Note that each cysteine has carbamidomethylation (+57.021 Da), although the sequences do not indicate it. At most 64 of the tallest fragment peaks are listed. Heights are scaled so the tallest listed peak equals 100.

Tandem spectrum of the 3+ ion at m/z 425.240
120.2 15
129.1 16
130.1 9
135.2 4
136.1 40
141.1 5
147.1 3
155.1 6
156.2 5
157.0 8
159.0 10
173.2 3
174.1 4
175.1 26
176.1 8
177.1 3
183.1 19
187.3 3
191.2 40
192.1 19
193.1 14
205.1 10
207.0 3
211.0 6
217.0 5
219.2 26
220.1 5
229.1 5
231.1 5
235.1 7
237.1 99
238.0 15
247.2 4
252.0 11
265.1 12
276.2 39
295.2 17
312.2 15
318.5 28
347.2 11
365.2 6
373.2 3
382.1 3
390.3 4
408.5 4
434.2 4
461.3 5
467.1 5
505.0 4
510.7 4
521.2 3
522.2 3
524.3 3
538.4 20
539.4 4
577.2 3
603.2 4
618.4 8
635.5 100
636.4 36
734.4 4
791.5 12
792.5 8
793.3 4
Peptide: TYAFGVPLLHR
Confidence: very high
Alternatives: n/a
Mods: none
Elemental formula: C61H92N16O14
Theoretical neutral mass: 1272.6979 Da
Intensity explained: 53%
Cleavages seen: 7 of 10
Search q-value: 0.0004
Neutral mass: 1272.698 Da
Stretches of unproven order: T1-Y2, A3-F4
Peak assignments: imm. F at 120.2; imm. Y at 136.1; y1+ at 175.1; a2+ at 237.1; b2-H2O+ at 247.2; b2+ at 265.1; y2-NH3+ at 295.2; y2+ at 312.2; y5++ at 318.5; y4+ at 538.4; y4+ iso1 at 539.4; y5-NH3+ at 618.4; y5+ at 635.5; y5+ iso1 at 636.4; y6+ at 734.4; y7+ at 791.5; y7+ iso1 at 792.5

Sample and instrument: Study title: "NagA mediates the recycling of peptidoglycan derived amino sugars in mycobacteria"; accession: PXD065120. The sample originates from Mycolicibacterium smegmatis. The sample: material: whole cells; medium: Middlebrook 7H9; time: mid-exponential phase (OD600 0.8); genotype: wild type. Protein cleavage by trypsin. MS used: Orbitrap Fusion. Fragment tolerance: 0.5 m/z.